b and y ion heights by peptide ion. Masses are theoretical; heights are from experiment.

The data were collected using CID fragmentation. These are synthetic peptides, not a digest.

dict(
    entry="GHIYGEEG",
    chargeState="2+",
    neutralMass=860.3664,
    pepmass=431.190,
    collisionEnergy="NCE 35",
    productMz=np.array([195.088, 205.082, 308.172, 329.153, 334.124, 391.146, 393.674, 402.680, 471.235, 528.257, 554.209, 657.299, 786.342]),
    height=np.array([5, 6, 3, 7, 2, 8, 100, 14, 7, 3, 3, 39, 6]),
    ion=["b(2)", "y(2)", "b(3)", "b(6)++", "y(3)", "y(4)", "b(7)++", "y(7)++", "b(4)", "b(5)", "y(5)", "b(6)", "b(7)"]
)

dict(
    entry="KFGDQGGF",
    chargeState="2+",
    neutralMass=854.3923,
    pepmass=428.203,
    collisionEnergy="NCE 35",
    productMz=np.array([166.086, 223.108, 276.171, 280.129, 333.192, 345.664, 408.188, 448.219, 523.215, 576.278, 580.236, 633.299, 690.321, 727.305]),
    height=np.array([87, 24, 26, 19, 8, 10, 15, 22, 8, 33, 32, 31, 100, 2]),
    ion=["y(1)", "y(2)", "b(2)", "y(3)", "b(3)", "b(7)++", "y(4)", "b(4)", "y(5)", "b(5)", "y(6)", "b(6)", "b(7)", "y(7)"]
)

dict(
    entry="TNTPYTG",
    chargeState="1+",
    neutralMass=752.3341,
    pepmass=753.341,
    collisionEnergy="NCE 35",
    productMz=np.array([317.146, 340.150, 437.203, 538.251, 577.262, 678.309]),
    height=np.array([3, 2, 100, 39, 12, 25]),
    ion=["b(3)", "y(3)", "y(4)", "y(5)", "b(5)", "b(6)"]
)

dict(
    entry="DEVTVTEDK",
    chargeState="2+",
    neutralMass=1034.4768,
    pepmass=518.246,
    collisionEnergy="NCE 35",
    productMz=np.array([245.077, 262.140, 296.153, 344.145, 346.677, 391.182, 396.211, 445.193, 460.732, 492.230, 544.261, 591.298, 645.309, 692.346, 774.352, 791.415, 889.379]),
    height=np.array([59, 4, 2, 27, 1, 7, 5, 21, 8, 39, 7, 25, 6, 100, 5, 86, 4]),
    ion=["b(2)", "y(2)", "y(5)++", "b(3)", "y(6)++", "y(3)", "y(7)++", "b(4)", "y(8)++", "y(4)", "b(5)", "y(5)", "b(6)", "y(6)", "b(7)", "y(7)", "b(8)"]
)

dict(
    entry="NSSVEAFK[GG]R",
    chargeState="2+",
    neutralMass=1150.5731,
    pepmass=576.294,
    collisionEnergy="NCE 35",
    productMz=np.array([175.119, 202.082, 289.114, 382.706, 388.183, 417.257, 432.240, 475.756, 489.238, 517.225, 519.272, 564.325, 588.262, 635.362, 735.331, 764.405, 863.473, 950.505, 977.469]),
    height=np.array([5, 18, 5, 3, 5, 30, 4, 34, 2, 13, 66, 53, 5, 56, 6, 100, 35, 24, 8]),
    ion=["y(1)", "b(2)", "b(3)", "y(5)++", "b(4)", "y(2)", "y(6)++", "y(7)++", "b(8)++", "b(5)", "y(8)++", "y(3)", "b(6)", "y(4)", "b(7)", "y(5)", "y(6)", "y(7)", "b(8)"]
)

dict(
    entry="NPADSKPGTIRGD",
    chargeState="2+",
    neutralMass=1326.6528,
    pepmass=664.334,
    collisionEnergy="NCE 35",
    productMz=np.array([212.103, 283.140, 347.167, 384.188, 398.167, 434.712, 460.251, 465.754, 485.199, 523.267, 558.786, 561.299, 569.304, 597.815, 607.312, 613.294, 618.321, 710.347, 715.373, 767.368, 843.468, 930.500, 1045.527, 1116.564]),
    height=np.array([2, 5, 2, 1, 20, 4, 2, 4, 14, 6, 16, 5, 9, 6, 39, 19, 10, 1, 100, 4, 9, 48, 16, 4]),
    ion=["b(2)", "b(3)", "y(3)", "b(8)++", "b(4)", "b(9)++", "y(4)", "y(9)++", "b(5)", "y(10)++", "y(11)++", "y(5)", "b(11)++", "b(12)++", "y(12)++", "b(6)", "y(6)", "b(7)", "y(7)", "b(8)", "y(8)", "y(9)", "y(10)", "y(11)"]
)

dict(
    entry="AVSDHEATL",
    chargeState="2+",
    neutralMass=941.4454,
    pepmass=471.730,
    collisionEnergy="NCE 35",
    productMz=np.array([171.113, 233.150, 258.145, 304.187, 373.172, 386.677, 406.183, 433.229, 436.211, 510.231, 570.288, 639.273, 685.315, 710.310, 772.347, 811.358]),
    height=np.array([22, 35, 2, 1, 1, 6, 30, 2, 3, 3, 1, 4, 4, 56, 100, 84]),
    ion=["b(2)", "y(2)", "b(3)", "y(3)", "b(4)", "y(7)++", "b(8)++", "y(4)", "y(8)++", "b(5)", "y(5)", "b(6)", "y(6)", "b(7)", "y(7)", "b(8)"]
)

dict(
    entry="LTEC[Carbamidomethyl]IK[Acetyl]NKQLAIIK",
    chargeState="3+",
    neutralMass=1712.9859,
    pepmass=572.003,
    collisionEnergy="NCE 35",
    productMz=np.array([187.144, 215.139, 260.197, 407.281, 444.318, 464.303, 515.273, 549.356, 557.402, 605.898, 617.296, 671.363, 685.461, 727.905, 750.434, 784.447, 787.402, 800.958, 901.445]),
    height=np.array([3, 6, 1, 2, 3, 3, 3, 8, 5, 6, 2, 3, 16, 2, 100, 2, 1, 36, 1]),
    ion=["y(3)++", "b(2)", "y(2)", "y(7)++", "y(4)", "y(8)++", "b(8)++", "y(9)++", "y(5)", "y(10)++", "b(5)", "b(11)++", "y(6)", "b(12)++", "y(12)++", "b(13)++", "b(6)", "y(13)++", "b(7)"]
)

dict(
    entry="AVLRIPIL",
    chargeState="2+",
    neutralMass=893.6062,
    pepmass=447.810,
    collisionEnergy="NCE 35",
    productMz=np.array([132.102, 171.113, 245.186, 277.195, 284.197, 325.721, 342.239, 362.758, 382.263, 412.292, 440.298, 455.323, 553.382, 611.424, 650.435, 724.508, 763.519]),
    height=np.array([14, 20, 3, 1, 5, 36, 49, 5, 87, 4, 15, 9, 51, 9, 4, 70, 100]),
    ion=["y(1)", "b(2)", "y(2)", "b(5)++", "b(3)", "b(6)++", "y(3)", "y(6)++", "b(7)++", "y(7)++", "b(4)", "y(4)", "b(5)", "y(5)", "b(6)", "y(6)", "b(7)"]
)

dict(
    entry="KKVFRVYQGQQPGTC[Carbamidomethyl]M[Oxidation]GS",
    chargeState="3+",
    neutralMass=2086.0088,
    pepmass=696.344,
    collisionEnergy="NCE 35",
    productMz=np.array([310.107, 461.287, 470.137, 525.316, 553.827, 571.185, 617.856, 628.207, 681.886, 725.259, 730.412, 758.923, 792.848, 809.447, 853.318, 866.383, 889.462, 915.917, 921.567, 962.980, 979.964, 991.490, 1038.398, 1106.647, 1234.705]),
    height=np.array([3, 2, 7, 6, 3, 2, 18, 3, 100, 80, 7, 15, 2, 33, 5, 2, 30, 1, 2, 19, 7, 4, 3, 2, 2]),
    ion=["y(3)", "b(7)++", "y(4)", "b(8)++", "b(9)++", "y(5)", "b(10)++", "y(6)", "b(11)++", "y(7)", "b(12)++", "b(13)++", "y(14)++", "b(14)++", "y(8)", "y(15)++", "b(15)++", "y(16)++", "b(7)", "b(16)++", "y(17)++", "b(17)++", "y(10)", "b(9)", "b(10)"]
)